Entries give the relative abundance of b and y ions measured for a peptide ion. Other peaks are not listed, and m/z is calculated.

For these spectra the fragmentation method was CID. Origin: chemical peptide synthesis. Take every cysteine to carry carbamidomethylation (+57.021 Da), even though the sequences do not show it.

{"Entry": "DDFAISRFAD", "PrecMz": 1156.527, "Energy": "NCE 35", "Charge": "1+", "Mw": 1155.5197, "peaks": [[595.28, 1, "y5"], [779.40, 2, "y7"], [805.38, 6, "b7"], [926.47, 100, "y8"], [952.45, 3, "b8"], [1023.49, 23, "b9"], [1041.50, 55, "y9"]]}

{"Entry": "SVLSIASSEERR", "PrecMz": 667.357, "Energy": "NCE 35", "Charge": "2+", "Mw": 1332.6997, "peaks": [[300.19, 5, "b3"], [331.22, 32, "y2"], [382.19, 2, "y6++"], [387.22, 7, "b4"], [417.71, 3, "y7++"], [460.26, 17, "y3"], [474.25, 6, "y8++"], [500.31, 3, "b5"], [517.76, 10, "y9++"], [571.34, 4, "b6"], [574.31, 11, "y10++"], [580.30, 1, "b11++"], [589.31, 7, "y4"], [623.84, 5, "y11++"], [658.38, 100, "b7"], [676.34, 3, "y5"], [745.41, 4, "b8"], [763.37, 8, "y6"], [834.41, 11, "y7"], [874.45, 1, "b9"], [947.49, 3, "y8"], [1003.49, 4, "b10"], [1034.52, 4, "y9"], [1147.61, 2, "y10"], [1159.60, 16, "b11"]]}

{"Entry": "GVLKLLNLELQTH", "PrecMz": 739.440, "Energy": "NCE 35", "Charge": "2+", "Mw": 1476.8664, "peaks": [[257.12, 16, "y2"], [270.18, 6, "b3"], [385.18, 11, "y3"], [398.28, 9, "b4"], [426.29, 1, "b8++"], [484.26, 2, "y8++"], [498.27, 38, "y4"], [511.36, 44, "b5"], [547.35, 2, "b10++"], [604.85, 55, "y10++"], [611.38, 2, "b11++"], [624.44, 59, "b6"], [627.31, 49, "y5"], [661.40, 59, "y11++"], [710.93, 5, "y12++"], [851.57, 29, "b8"], [854.44, 88, "y7"], [967.52, 100, "y8"], [980.61, 29, "b9"], [1080.60, 92, "y9"], [1093.70, 25, "b10"], [1208.70, 13, "y10"], [1221.76, 31, "b11"], [1321.78, 3, "y11"], [1322.80, 37, "b12"]]}

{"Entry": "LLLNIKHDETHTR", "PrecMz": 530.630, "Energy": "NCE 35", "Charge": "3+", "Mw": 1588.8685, "peaks": [[175.12, 1, "y1"], [227.18, 15, "b2"], [276.17, 2, "y2"], [322.16, 1, "y5++"], [340.26, 2, "b3"], [379.68, 4, "y6++"], [413.23, 5, "y3"], [448.20, 11, "y7++"], [454.30, 4, "b4"], [474.29, 7, "b8++"], [512.25, 55, "y8++"], [514.27, 11, "y4"], [567.39, 2, "b5"], [568.79, 8, "y9++"], [589.33, 4, "b10++"], [625.82, 45, "y10++"], [643.32, 6, "y5"], [657.86, 2, "b11++"], [682.36, 100, "y11++"], [695.48, 1, "b6"], [708.39, 2, "b12++"], [738.90, 26, "y12++"], [758.34, 4, "y6"], [895.40, 6, "y7"]]}

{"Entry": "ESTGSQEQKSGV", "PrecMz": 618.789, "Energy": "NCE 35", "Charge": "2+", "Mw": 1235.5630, "peaks": [[217.08, 4, "b2"], [262.14, 28, "y3"], [318.13, 3, "b3"], [390.23, 100, "y4"], [431.72, 8, "y8++"], [460.23, 14, "y9++"], [462.18, 11, "b5"], [488.22, 2, "b9++"], [510.75, 52, "y10++"], [518.29, 64, "y5"], [531.74, 18, "b10++"], [554.27, 28, "y11++"], [560.25, 43, "b11++"], [590.24, 13, "b6"], [647.34, 51, "y6"], [719.28, 9, "b7"], [775.39, 24, "y7"], [847.34, 22, "b8"], [862.43, 16, "y8"], [919.45, 15, "y9"], [975.44, 47, "b9"], [1020.50, 16, "y10"], [1062.47, 11, "b10"], [1107.53, 2, "y11"], [1119.49, 8, "b11"]]}

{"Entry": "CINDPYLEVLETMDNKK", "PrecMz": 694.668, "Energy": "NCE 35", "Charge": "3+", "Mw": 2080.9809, "peaks": [[274.12, 4, "b2"], [388.16, 2, "b3"], [389.25, 2, "y3"], [503.19, 4, "b4"], [504.28, 4, "y4"], [539.28, 1, "y9++"], [603.81, 3, "y10++"], [635.32, 2, "y5"], [660.35, 4, "y11++"], [736.37, 3, "y6"], [790.41, 34, "y13++"], [847.92, 16, "y14++"], [865.41, 2, "y7"], [876.39, 2, "b7"], [904.94, 100, "y15++"], [961.48, 4, "y16++"], [978.49, 2, "y8"], [1005.43, 2, "b8"], [1104.50, 1, "b9"]]}

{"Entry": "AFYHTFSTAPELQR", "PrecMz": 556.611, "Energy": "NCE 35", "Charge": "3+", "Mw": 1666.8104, "peaks": [[303.18, 2, "y2"], [321.68, 62, "y5++"], [357.20, 6, "y6++"], [407.72, 2, "y7++"], [416.26, 7, "y3"], [427.70, 1, "b7++"], [451.24, 2, "y8++"], [478.22, 5, "b8++"], [513.74, 43, "b9++"], [519.24, 3, "b4"], [524.77, 3, "y9++"], [545.30, 42, "y4"], [626.79, 3, "b11++"], [642.36, 100, "y5"], [683.33, 3, "b12++"], [713.39, 3, "y6"], [725.36, 2, "y12++"], [747.36, 1, "b13++"], [767.35, 2, "b6"], [814.44, 1, "y7"], [854.38, 2, "b7"], [955.43, 3, "b8"], [1026.47, 17, "b9"]]}

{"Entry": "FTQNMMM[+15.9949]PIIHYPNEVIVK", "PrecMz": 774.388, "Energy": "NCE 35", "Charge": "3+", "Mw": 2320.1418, "peaks": [[249.12, 3, "b2"], [359.27, 7, "y3"], [377.18, 2, "b3"], [399.74, 2, "y7++"], [458.33, 6, "y4"], [481.27, 1, "y8++"], [491.22, 6, "b4"], [549.80, 18, "y9++"], [587.38, 9, "y5"], [606.34, 11, "y10++"], [622.27, 7, "b5"], [662.88, 5, "y11++"], [680.81, 13, "b11++"], [701.42, 5, "y6"], [711.41, 100, "y12++"], [753.31, 41, "b6"], [798.47, 23, "y7"], [810.87, 3, "b13++"], [850.45, 53, "y14++"], [867.89, 3, "b14++"], [900.34, 9, "b7"], [915.97, 36, "y15++"], [932.41, 4, "b15++"], [961.54, 15, "y8"], [972.99, 85, "y16++"], [981.95, 5, "b16++"], [997.39, 4, "b8"], [1037.02, 37, "y17++"], [1038.49, 34, "b17++"], [1088.03, 4, "b18++"], [1098.59, 12, "y9"], [1110.48, 3, "b9"], [1223.56, 2, "b10"]]}